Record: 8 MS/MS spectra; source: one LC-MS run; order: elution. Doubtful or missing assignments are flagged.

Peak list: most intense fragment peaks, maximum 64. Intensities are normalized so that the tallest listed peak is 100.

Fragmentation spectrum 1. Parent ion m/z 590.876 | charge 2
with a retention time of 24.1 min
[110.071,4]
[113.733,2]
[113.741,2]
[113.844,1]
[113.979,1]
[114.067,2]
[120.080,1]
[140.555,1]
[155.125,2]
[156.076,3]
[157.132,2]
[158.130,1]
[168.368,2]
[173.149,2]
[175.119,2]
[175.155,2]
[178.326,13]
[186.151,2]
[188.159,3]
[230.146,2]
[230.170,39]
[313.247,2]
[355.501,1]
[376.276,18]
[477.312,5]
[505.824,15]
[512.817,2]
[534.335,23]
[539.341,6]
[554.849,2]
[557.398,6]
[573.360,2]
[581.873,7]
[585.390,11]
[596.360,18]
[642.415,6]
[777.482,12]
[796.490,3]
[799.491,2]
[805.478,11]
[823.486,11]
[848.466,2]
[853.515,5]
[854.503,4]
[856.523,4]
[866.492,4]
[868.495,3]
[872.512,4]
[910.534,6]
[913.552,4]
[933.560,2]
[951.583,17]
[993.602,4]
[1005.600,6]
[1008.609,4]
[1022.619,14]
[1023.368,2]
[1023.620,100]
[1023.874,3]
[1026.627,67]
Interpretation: LGGK[TMT6plex]GYK[TMT6plex] [99%]
Calculated mass: 1179.7381 Da; Stretches of unproven order: none
Assigned peaks:
[110.071,4] <unassigned>
[113.733,2] <unassigned>
[113.741,2] <unassigned>
[113.844,1] <unassigned>
[113.979,1] <unassigned>
[114.067,2] <unassigned>
[120.080,1] <unassigned>
[140.555,1] <unassigned>
[155.125,2] <unassigned>
[156.076,3] <unassigned>
[157.132,2] <unassigned>
[158.130,1] <unassigned>
[168.368,2] <unassigned>
[173.149,2] <unassigned>
[175.119,2] <unassigned>
[175.155,2] <unassigned>
[178.326,13] <unassigned>
[186.151,2] <unassigned>
[188.159,3] <unassigned>
[230.146,2] <unassigned>
[230.170,39] <tag ion>
[313.247,2] <unassigned>
[355.501,1] <unassigned>
[376.276,18] <y1>
[477.312,5] <y4^2+>
[505.824,15] <y5^2+>
[512.817,2] <unassigned>
[534.335,23] <y6^2+>
[539.341,6] <y2>
[554.849,2] <unassigned>
[557.398,6] <a4>
[573.360,2] <unassigned>
[581.873,7] <p-H2O^2+>
[585.390,11] <b4>
[596.360,18] <y3>
[642.415,6] <b5>
[777.482,12] <a6>
[796.490,3] <unassigned>
[799.491,2] <unassigned>
[805.478,11] <b6>
[823.486,11] <unassigned>
[848.466,2] <unassigned>
[853.515,5] <unassigned>
[854.503,4] <unassigned>
[856.523,4] <unassigned>
[866.492,4] <unassigned>
[868.495,3] <unassigned>
[872.512,4] <unassigned>
[910.534,6] <unassigned>
[913.552,4] <unassigned>
[933.560,2] <unassigned>
[951.583,17] <unassigned>
[993.602,4] <unassigned>
[1005.600,6] <unassigned>
[1008.609,4] <unassigned>
[1022.619,14] <unassigned>
[1023.368,2] <unassigned>
[1023.620,100] <unassigned>
[1023.874,3] <unassigned>
[1026.627,67] <unassigned>

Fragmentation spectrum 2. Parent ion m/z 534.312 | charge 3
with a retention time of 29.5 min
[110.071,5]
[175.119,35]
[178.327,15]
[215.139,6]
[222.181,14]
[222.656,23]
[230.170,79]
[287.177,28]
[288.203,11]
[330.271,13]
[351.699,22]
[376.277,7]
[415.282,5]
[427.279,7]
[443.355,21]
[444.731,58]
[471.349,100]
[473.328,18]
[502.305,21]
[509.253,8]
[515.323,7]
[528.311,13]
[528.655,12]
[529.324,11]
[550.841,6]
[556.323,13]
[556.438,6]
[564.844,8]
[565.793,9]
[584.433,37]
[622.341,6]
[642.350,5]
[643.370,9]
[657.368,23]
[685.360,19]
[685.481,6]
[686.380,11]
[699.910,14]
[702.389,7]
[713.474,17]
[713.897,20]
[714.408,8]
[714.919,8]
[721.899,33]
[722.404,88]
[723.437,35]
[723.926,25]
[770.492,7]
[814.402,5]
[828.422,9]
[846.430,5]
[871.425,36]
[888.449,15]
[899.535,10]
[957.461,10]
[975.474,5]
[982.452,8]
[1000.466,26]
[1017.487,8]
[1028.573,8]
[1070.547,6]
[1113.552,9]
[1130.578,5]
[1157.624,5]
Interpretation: [TMT6plex]-KLLEGEEERLR [95%]
Calculated mass: 1599.9147 Da; Stretches of unproven order: none
Assigned peaks:
[110.071,5] <unassigned>
[175.119,35] <y1>
[178.327,15] <unassigned>
[215.139,6] <unassigned>
[222.181,14] <unassigned>
[222.656,23] <y3^2+>
[230.170,79] <tag ion>
[287.177,28] <y4^2+>
[288.203,11] <y2>
[330.271,13] <a1>
[351.699,22] <y5^2+>
[376.277,7] <unassigned>
[415.282,5] <unassigned>
[427.279,7] <y3-NH3>
[443.355,21] <a2>
[444.731,58] <y7^2+>
[471.349,100] <b2>
[473.328,18] <unassigned>
[502.305,21] <unassigned>
[509.253,8] <y8^2+>
[515.323,7] <unassigned>
[528.311,13] <p-H2O^3+>
[528.655,12] <unassigned>
[529.324,11] <unassigned>
[550.841,6] <unassigned>
[556.323,13] <y4-NH3>
[556.438,6] <a3>
[564.844,8] <unassigned>
[565.793,9] <y9^2+>
[584.433,37] <b3>
[622.341,6] <y10^2+>
[642.350,5] <unassigned>
[643.370,9] <unassigned>
[657.368,23] <b9^2+>
[685.360,19] <y5-NH3>
[685.481,6] <a4>
[686.380,11] <unassigned>
[699.910,14] <unassigned>
[702.389,7] <y5>
[713.474,17] <b4>
[713.897,20] <unassigned>
[714.408,8] <unassigned>
[714.919,8] <unassigned>
[721.899,33] <unassigned>
[722.404,88] <unassigned>
[723.437,35] <unassigned>
[723.926,25] <unassigned>
[770.492,7] <b5>
[814.402,5] <y6-NH3>
[828.422,9] <unassigned>
[846.430,5] <unassigned>
[871.425,36] <y7-NH3>
[888.449,15] <y7>
[899.535,10] <b6>
[957.461,10] <unassigned>
[975.474,5] <unassigned>
[982.452,8] <unassigned>
[1000.466,26] <y8-NH3>
[1017.487,8] <y8>
[1028.573,8] <b7>
[1070.547,6] <unassigned>
[1113.552,9] <y9-NH3>
[1130.578,5] <y9>
[1157.624,5] <b8>

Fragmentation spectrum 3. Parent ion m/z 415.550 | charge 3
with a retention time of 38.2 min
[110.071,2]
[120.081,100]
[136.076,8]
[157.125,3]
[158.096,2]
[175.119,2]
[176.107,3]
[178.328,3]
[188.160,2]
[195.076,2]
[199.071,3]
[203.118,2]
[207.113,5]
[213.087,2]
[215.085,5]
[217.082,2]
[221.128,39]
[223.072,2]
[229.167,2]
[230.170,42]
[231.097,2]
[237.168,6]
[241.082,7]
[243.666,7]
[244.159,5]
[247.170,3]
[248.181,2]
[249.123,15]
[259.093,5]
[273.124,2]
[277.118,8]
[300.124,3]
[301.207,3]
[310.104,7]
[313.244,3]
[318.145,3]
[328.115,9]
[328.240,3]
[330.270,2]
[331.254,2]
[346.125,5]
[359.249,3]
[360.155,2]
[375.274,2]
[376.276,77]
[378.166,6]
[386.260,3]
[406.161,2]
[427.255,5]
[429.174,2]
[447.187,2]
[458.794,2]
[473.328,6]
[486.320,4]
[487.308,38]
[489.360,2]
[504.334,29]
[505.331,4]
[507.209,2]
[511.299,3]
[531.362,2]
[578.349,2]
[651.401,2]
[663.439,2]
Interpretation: TFEESFQK[TMT6plex] [99%]
Calculated mass: 1243.6288 Da; Stretches of unproven order: T1-F2
Assigned peaks:
[110.071,2] <unassigned>
[120.081,100] <F immonium>
[136.076,8] <unassigned>
[157.125,3] <unassigned>
[158.096,2] <unassigned>
[175.119,2] <unassigned>
[176.107,3] <unassigned>
[178.328,3] <unassigned>
[188.160,2] <unassigned>
[195.076,2] <unassigned>
[199.071,3] <internal ES-H2O>
[203.118,2] <unassigned>
[207.113,5] <unassigned>
[213.087,2] <unassigned>
[215.085,5] <unassigned>
[217.082,2] <internal ES>
[221.128,39] <a2>
[223.072,2] <unassigned>
[229.167,2] <unassigned>
[230.170,42] <tag ion>
[231.097,2] <internal EE-CO>
[237.168,6] <unassigned>
[241.082,7] <internal EE-H2O>
[243.666,7] <unassigned>
[244.159,5] <y2-NH3^2+>
[247.170,3] <unassigned>
[248.181,2] <unassigned>
[249.123,15] <b2>
[259.093,5] <internal EE>
[273.124,2] <unassigned>
[277.118,8] <internal FE>
[300.124,3] <unassigned>
[301.207,3] <unassigned>
[310.104,7] <unassigned>
[313.244,3] <unassigned>
[318.145,3] <unassigned>
[328.115,9] <internal EES-H2O>
[328.240,3] <unassigned>
[330.270,2] <unassigned>
[331.254,2] <unassigned>
[346.125,5] <internal EES>
[359.249,3] <y1-NH3>
[360.155,2] <b3-H2O>
[375.274,2] <unassigned>
[376.276,77] <y1>
[378.166,6] <b3>
[386.260,3] <unassigned>
[406.161,2] <internal FEE>
[427.255,5] <unassigned>
[429.174,2] <unassigned>
[447.187,2] <unassigned>
[458.794,2] <unassigned>
[473.328,6] <unassigned>
[486.320,4] <unassigned>
[487.308,38] <y2-NH3>
[489.360,2] <unassigned>
[504.334,29] <y2>
[505.331,4] <unassigned>
[507.209,2] <b4>
[511.299,3] <unassigned>
[531.362,2] <unassigned>
[578.349,2] <unassigned>
[651.401,2] <y3>
[663.439,2] <unassigned>

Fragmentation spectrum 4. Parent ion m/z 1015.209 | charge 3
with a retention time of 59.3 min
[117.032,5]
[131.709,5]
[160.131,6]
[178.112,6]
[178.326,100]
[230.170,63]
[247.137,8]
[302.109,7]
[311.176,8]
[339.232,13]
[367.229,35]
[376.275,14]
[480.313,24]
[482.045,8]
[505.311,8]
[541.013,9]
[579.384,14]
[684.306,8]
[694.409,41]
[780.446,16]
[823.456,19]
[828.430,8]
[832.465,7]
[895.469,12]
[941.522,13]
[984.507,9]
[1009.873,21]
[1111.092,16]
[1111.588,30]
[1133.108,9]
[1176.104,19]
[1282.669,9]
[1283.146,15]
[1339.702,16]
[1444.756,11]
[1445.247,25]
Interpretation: [TMT6plex]-HLVDEPQNLIK[TMT6plex]QN[Deamidated]C[Carbamidomethyl]DQFEK[TMT6plex] [60%]; alternatively [TMT6plex]-HLVDEPQNLIK[TMT6plex]Q[Deamidated]NC[Carbamidomethyl]DQFEK[TMT6plex] [25%]; alternatively [TMT6plex]-HLVDEPQN[Deamidated]LIK[TMT6plex]QNC[Carbamidomethyl]DQFEK[TMT6plex] [10%]
Too few site-determining ions to place the modification firmly.
Assigned peaks under the best match:
[117.032,5] <unassigned>
[131.709,5] <unassigned>
[160.131,6] <unassigned>
[178.112,6] <unassigned>
[178.326,100] <unassigned>
[230.170,63] <tag ion>
[247.137,8] <unassigned>
[302.109,7] <unassigned>
[311.176,8] <unassigned>
[339.232,13] <a1>
[367.229,35] <b1>
[376.275,14] <y1>
[480.313,24] <b2>
[482.045,8] <unassigned>
[505.311,8] <y2>
[541.013,9] <unassigned>
[579.384,14] <b3>
[684.306,8] <unassigned>
[694.409,41] <b4>
[780.446,16] <y4>
[823.456,19] <b5>
[828.430,8] <y9^2+>
[832.465,7] <unassigned>
[895.469,12] <y5>
[941.522,13] <y11^2+>
[984.507,9] <unassigned>
[1009.873,21] <unassigned>
[1111.092,16] <y14^2+>
[1111.588,30] <y14^2+ 13C>
[1133.108,9] <unassigned>
[1176.104,19] <unassigned>
[1282.669,9] <y17^2+>
[1283.146,15] <unassigned>
[1339.702,16] <unassigned>
[1444.756,11] <unassigned>
[1445.247,25] <unassigned>

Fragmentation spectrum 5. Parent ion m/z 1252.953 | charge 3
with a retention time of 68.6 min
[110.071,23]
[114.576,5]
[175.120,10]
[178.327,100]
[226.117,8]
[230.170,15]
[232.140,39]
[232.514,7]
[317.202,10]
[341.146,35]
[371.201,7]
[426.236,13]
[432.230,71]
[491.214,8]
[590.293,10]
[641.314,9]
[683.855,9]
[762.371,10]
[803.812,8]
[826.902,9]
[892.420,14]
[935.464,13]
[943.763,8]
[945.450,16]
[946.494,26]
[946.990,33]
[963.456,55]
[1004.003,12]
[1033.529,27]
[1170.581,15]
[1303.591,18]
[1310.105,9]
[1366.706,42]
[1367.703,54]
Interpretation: [TMT6plex]-SN[Deamidated]GTNTSAPQDIYAVNGIAFHPVHGTLATVGSDGR as its M+2 isotope [90%]
Calculated mass: 3753.8550 Da; Stretches of unproven order: G3-T4, N5-S7, P9-D11, I12-N16, G17-H21, P22-V23, G25-L27, A28-V30, G31-D33
Assigned peaks:
[110.071,23] <H immonium>
[114.576,5] <unassigned>
[175.120,10] <y1>
[178.327,100] <unassigned>
[226.117,8] <internal PQ>
[230.170,15] <tag ion>
[232.140,39] <y2>
[232.514,7] <unassigned>
[317.202,10] <b1>
[341.146,35] <internal PQD>
[371.201,7] <unassigned>
[426.236,13] <unassigned>
[432.230,71] <b2>
[491.214,8] <y5>
[590.293,10] <b4>
[641.314,9] <unassigned>
[683.855,9] <y14^2+>
[762.371,10] <y8>
[803.812,8] <unassigned>
[826.902,9] <unassigned>
[892.420,14] <b7>
[935.464,13] <a8>
[943.763,8] <unassigned>
[945.450,16] <b8-H2O>
[946.494,26] <y19^2+>
[946.990,33] <y19^2+ 13C>
[963.456,55] <b8>
[1004.003,12] <unassigned>
[1033.529,27] <y11>
[1170.581,15] <y12>
[1303.591,18] <b11>
[1310.105,9] <unassigned>
[1366.706,42] <y14>
[1367.703,54] <y14 13C>

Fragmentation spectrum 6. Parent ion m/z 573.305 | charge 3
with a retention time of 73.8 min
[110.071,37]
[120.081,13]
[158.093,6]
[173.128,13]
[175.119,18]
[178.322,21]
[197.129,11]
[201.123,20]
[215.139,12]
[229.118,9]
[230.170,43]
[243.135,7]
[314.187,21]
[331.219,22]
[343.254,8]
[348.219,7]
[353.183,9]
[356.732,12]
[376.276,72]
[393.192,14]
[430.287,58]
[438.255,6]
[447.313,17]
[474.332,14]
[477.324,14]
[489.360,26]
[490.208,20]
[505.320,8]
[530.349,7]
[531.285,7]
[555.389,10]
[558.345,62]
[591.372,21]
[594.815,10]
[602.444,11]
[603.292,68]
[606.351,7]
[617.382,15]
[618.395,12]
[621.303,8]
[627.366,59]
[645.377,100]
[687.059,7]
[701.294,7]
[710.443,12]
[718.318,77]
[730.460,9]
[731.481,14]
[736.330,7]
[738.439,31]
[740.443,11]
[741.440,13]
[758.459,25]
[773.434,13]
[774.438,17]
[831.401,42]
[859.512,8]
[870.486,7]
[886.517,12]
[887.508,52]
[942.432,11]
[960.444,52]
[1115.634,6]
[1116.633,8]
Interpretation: unknown

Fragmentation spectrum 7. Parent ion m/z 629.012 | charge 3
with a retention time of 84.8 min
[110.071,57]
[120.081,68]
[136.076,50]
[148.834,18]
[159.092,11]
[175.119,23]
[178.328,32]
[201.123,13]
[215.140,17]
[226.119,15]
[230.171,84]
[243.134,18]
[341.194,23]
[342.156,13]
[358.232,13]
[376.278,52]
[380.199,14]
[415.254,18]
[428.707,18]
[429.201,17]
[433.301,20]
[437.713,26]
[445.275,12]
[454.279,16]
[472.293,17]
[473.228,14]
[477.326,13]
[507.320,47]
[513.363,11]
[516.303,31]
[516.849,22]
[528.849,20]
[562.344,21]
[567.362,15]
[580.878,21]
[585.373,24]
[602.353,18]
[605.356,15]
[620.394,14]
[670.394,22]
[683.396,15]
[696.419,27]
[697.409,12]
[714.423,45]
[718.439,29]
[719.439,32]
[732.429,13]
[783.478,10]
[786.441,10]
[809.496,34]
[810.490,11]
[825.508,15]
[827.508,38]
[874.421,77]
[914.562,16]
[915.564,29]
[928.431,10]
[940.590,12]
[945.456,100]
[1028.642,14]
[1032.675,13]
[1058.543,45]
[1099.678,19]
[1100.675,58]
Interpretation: [TMT6plex]-GAGTNEDALIEILT[Dehydrated]TR [45%]; alternatively [TMT6plex]-GAGTNEDALIEILTT[Dehydrated]R [45%]
Too few site-determining ions to place the modification firmly.
Assigned peaks under the best match:
[110.071,57] <unassigned>
[120.081,68] <unassigned>
[136.076,50] <unassigned>
[148.834,18] <unassigned>
[159.092,11] <unassigned>
[175.119,23] <y1>
[178.328,32] <unassigned>
[201.123,13] <unassigned>
[215.140,17] <unassigned>
[226.119,15] <unassigned>
[230.171,84] <tag ion>
[243.134,18] <unassigned>
[341.194,23] <y3-H2O>
[342.156,13] <unassigned>
[358.232,13] <b2>
[376.278,52] <unassigned>
[380.199,14] <unassigned>
[415.254,18] <b3>
[428.707,18] <unassigned>
[429.201,17] <internal EDAL>
[433.301,20] <unassigned>
[437.713,26] <unassigned>
[445.275,12] <unassigned>
[454.279,16] <y4-H2O>
[472.293,17] <y4>
[473.228,14] <unassigned>
[477.326,13] <unassigned>
[507.320,47] <unassigned>
[513.363,11] <unassigned>
[516.303,31] <b4>
[516.849,22] <unassigned>
[528.849,20] <unassigned>
[562.344,21] <unassigned>
[567.362,15] <y5-H2O>
[580.878,21] <unassigned>
[585.373,24] <y5>
[602.353,18] <unassigned>
[605.356,15] <unassigned>
[620.394,14] <unassigned>
[670.394,22] <unassigned>
[683.396,15] <unassigned>
[696.419,27] <unassigned>
[697.409,12] <unassigned>
[714.423,45] <y6>
[718.439,29] <unassigned>
[719.439,32] <unassigned>
[732.429,13] <unassigned>
[783.478,10] <unassigned>
[786.441,10] <unassigned>
[809.496,34] <y7-H2O>
[810.490,11] <unassigned>
[825.508,15] <unassigned>
[827.508,38] <y7>
[874.421,77] <b7>
[914.562,16] <unassigned>
[915.564,29] <unassigned>
[928.431,10] <b8-NH3>
[940.590,12] <y8>
[945.456,100] <b8>
[1028.642,14] <unassigned>
[1032.675,13] <unassigned>
[1058.543,45] <b9>
[1099.678,19] <unassigned>
[1100.675,58] <unassigned>

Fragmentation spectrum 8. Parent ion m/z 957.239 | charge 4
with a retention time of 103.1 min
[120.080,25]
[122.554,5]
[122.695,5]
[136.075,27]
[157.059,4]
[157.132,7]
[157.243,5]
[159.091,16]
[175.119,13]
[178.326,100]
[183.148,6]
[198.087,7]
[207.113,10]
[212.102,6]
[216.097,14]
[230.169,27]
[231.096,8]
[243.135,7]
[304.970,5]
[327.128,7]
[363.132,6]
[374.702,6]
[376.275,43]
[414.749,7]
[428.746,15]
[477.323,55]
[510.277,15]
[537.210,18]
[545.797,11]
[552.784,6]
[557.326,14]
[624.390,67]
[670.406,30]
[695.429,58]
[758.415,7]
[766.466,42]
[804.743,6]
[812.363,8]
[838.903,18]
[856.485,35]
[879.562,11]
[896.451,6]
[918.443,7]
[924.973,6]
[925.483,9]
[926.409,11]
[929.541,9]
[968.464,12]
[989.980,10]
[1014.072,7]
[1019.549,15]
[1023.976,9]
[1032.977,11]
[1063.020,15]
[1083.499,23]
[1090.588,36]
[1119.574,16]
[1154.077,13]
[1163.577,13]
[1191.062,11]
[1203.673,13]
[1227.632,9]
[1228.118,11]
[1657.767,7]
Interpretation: [TMT6plex]-AQQLWYAIIESQTETGTPYMLYK[TMT6plex]DSC[Carbamidomethyl]N[Deamidated]R [90%]
Calculated mass: 3824.8795 Da; Stretches of unproven order: A1-Q3, I9-E10, S11-Q12, T15-T17, P18-D24, S25-N27
Assigned peaks:
[120.080,25] <unassigned>
[122.554,5] <unassigned>
[122.695,5] <unassigned>
[136.075,27] <Y immonium>
[157.059,4] <unassigned>
[157.132,7] <unassigned>
[157.243,5] <unassigned>
[159.091,16] <W immonium>
[175.119,13] <y1>
[178.326,100] <unassigned>
[183.148,6] <unassigned>
[198.087,7] <unassigned>
[207.113,10] <unassigned>
[212.102,6] <unassigned>
[216.097,14] <unassigned>
[230.169,27] <tag ion>
[231.096,8] <unassigned>
[243.135,7] <unassigned>
[304.970,5] <unassigned>
[327.128,7] <unassigned>
[363.132,6] <unassigned>
[374.702,6] <unassigned>
[376.275,43] <unassigned>
[414.749,7] <unassigned>
[428.746,15] <unassigned>
[477.323,55] <unassigned>
[510.277,15] <unassigned>
[537.210,18] <y4>
[545.797,11] <unassigned>
[552.784,6] <unassigned>
[557.326,14] <b3>
[624.390,67] <unassigned>
[670.406,30] <b4>
[695.429,58] <unassigned>
[758.415,7] <unassigned>
[766.466,42] <unassigned>
[804.743,6] <unassigned>
[812.363,8] <unassigned>
[838.903,18] <y11^2+>
[856.485,35] <b5>
[879.562,11] <unassigned>
[896.451,6] <unassigned>
[918.443,7] <unassigned>
[924.973,6] <unassigned>
[925.483,9] <unassigned>
[926.409,11] <unassigned>
[929.541,9] <unassigned>
[968.464,12] <y14^2+>
[989.980,10] <unassigned>
[1014.072,7] <unassigned>
[1019.549,15] <b6>
[1023.976,9] <y15-H2O^2+>
[1032.977,11] <y15^2+>
[1063.020,15] <unassigned>
[1083.499,23] <y16^2+>
[1090.588,36] <b7>
[1119.574,16] <unassigned>
[1154.077,13] <unassigned>
[1163.577,13] <unassigned>
[1191.062,11] <y18^2+>
[1203.673,13] <b8>
[1227.632,9] <unassigned>
[1228.118,11] <unassigned>
[1657.767,7] <unassigned>

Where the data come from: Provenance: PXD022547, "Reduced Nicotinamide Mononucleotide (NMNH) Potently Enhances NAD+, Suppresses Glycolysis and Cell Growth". The sample analysed here came from Homo sapiens. The study tests whether reduced nicotinamide mononucleotide (NMNH) raises NAD+ and NADH more strongly than NMN and how it affects glycolysis, the TCA cycle and cell growth. Proteomics of human cultured cells treated with NMNH or control used TMT sixplex labelling, so each run holds a mix of conditions, apparently split into HPLC fractions. Conditions of this sample: material: cultured cells. Cleaved with trypsin. Instrument: Orbitrap Fusion Lumos; fragmentation: HCD.